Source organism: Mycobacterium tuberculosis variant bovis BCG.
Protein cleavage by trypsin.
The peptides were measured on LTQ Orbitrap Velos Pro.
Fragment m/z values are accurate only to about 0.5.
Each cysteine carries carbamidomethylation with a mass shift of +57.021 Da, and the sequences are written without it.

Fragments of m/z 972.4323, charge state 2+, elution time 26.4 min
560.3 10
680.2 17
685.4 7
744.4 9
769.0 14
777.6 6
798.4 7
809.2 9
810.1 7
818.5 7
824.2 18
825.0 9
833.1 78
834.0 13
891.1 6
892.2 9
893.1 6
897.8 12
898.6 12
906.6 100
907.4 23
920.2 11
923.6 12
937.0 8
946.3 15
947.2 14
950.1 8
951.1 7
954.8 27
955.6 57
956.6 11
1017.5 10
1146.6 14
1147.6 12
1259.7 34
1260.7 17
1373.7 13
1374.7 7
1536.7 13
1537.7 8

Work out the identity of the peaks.
y5 685.4 | y6 798.4 | b5 560.3 | b9 818.5 | b10 946.3 | b11 1017.5 | b12 1146.6 | b13 1259.7 | b14 1373.7 | b15 1536.7 | b15++ 769.0 | b16++ 833.1 | b17++ 906.6 | b12 isotope 1147.6 | b13 isotope 1260.7 | b14 isotope 1374.7 | b15 isotope 1537.7

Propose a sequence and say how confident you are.
#1 GHHEVGSGGQAEINYQFN	near certain

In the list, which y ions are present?
y5 and y6.

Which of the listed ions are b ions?
b5, b9, b10, b11, b12, b13, b14, b15, b16 and b17.